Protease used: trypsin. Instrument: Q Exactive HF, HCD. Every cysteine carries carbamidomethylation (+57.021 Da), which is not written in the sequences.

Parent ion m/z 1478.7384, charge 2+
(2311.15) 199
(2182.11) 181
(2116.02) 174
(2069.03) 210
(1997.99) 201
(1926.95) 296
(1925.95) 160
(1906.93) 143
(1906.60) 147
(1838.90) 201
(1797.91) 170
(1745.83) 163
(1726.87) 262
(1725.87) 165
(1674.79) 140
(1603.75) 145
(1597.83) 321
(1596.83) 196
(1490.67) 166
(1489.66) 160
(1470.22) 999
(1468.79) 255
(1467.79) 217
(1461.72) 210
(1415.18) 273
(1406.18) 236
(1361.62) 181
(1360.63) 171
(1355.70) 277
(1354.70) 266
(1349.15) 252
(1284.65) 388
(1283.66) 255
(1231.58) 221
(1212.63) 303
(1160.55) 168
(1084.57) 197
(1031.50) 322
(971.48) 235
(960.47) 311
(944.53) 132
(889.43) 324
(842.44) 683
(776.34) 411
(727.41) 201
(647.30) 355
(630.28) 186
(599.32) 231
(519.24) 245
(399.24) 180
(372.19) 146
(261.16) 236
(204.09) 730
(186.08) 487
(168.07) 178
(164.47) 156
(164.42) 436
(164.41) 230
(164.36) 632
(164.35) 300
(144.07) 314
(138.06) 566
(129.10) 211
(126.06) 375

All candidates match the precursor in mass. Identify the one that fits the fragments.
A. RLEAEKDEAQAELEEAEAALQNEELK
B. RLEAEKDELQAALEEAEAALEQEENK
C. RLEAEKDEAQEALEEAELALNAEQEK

B, sequence RLEAEKDELQAALEEAEAALEQEENK.

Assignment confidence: 99%
Fragment ions: 261.16 is y_2 | 519.24 is y_4 | 647.30 is y_5 | 776.34 is y_6 | 889.43 is y_7 | 960.47 is y_8 | 1031.50 is y_9 | 1160.55 is y_10 | 1231.58 is y_11 | 1360.63 is y_12 | 1489.66 is y_13 | 399.24 is b_3 | 599.32 is b_5 | 727.41 is b_6 | 842.44 is b_7 | 971.48 is b_8 | 1084.57 is b_9 | 1212.63 is b_10 | 1283.66 is b_11 | 1354.70 is b_12 | 1467.79 is b_13 | 1596.83 is b_14 | 1725.87 is b_15 | 1925.95 is b_17 | 129.10 is y_1-H2O | 372.19 is y_3-H2O | 630.28 is y_5-NH3 | 1470.22 is parent-NH3²⁺ | 1355.70 is b_12 M+1 | 1361.62 is y_12 M+1 | 1468.79 is b_13 M+1 | 1490.67 is y_13 M+1 | 1597.83 is b_14 M+1 | 1726.87 is b_15 M+1 | 1926.95 is b_17 M+1